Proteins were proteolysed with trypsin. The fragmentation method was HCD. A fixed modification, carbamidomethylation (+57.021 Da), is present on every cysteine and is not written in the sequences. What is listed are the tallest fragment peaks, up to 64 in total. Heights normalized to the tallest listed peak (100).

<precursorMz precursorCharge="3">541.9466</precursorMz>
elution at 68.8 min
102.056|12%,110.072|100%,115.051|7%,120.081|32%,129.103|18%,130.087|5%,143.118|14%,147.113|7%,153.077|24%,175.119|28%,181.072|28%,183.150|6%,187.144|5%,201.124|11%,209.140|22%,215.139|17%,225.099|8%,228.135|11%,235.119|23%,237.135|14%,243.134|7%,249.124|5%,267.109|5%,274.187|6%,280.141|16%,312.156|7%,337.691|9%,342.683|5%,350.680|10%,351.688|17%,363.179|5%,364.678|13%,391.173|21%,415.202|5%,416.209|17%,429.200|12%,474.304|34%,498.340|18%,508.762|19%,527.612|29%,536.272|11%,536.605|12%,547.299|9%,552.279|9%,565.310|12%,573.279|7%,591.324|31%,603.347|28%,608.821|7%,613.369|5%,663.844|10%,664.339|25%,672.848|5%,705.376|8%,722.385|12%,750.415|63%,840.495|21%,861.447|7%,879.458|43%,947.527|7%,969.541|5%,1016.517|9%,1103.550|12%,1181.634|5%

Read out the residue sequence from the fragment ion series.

The precursor sits at m/z 541.9466 with charge 3+, so the neutral mass is 1622.818 Da.

Start at 19.018 (water plus a proton) and follow the y series from the C-terminus:
y1 175.119: +156.101 = R
y2 274.187: +99.068 = V
y4 474.304: +200.117 = a gap that could be L/I + S, or T + V
y5 603.347: +129.043 = E
y6 750.415: +147.068 = F
y7 879.458: +129.043 = E
y8 1016.517: +137.059 = H
y9 1103.550: +87.033 = S
From the end of the y ladder to the whole peptide (MH+): 520.28 = an unresolved gap

b ions: N-terminus first, starting mass one proton (1.007):
b1 181.072: +180.065 = H with the terminal +43.01
b2 280.141: +99.069 = V

Between the cleavages of b 280.141 and y 1103.550, by the precursor mass: 241.14 = a gap that could be L/I + Q

What the steps support is (carb)-HV[241.14 Da]SHEFE[200.117 Da]VR; they leave the rest open.

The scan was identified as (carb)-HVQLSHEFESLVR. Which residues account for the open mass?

241.14: QL, 241.143 by calculation
200.117: SL, 200.116 by calculation
Its calculated mass is 1622.817 Da, and the precursor gives 1622.818.

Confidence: 0.99
Fragment ions:
- 110.072: H immonium
- 750.415: y6
- 879.458: y7
- 474.304: y4
- 120.081: F immonium
- 181.072: b1
- 603.347: y5
- 175.119: y1
- 664.339: y11-NH3^2
- 153.077: a1
- 391.173: b3-NH3
- 508.762: y8^2
- 280.141: b2
- 364.678: b6-NH3^2
- 102.056: E immonium
- 429.200: b7-NH3^2
- 722.385: y12^2
- 536.605: prec-NH3^3 iso1
- 1103.550: y9
- 228.135: int VQ
- 201.124: int LS
- 536.272: prec-NH3^3
- 663.844: y11-H2O^2
- 552.279: y9^2
- 1016.517: y8
- 225.099: int SH
- 608.821: y10^2
- 861.447: y7-H2O
- 274.187: y2
- 267.109: int HE
- 672.848: y11^2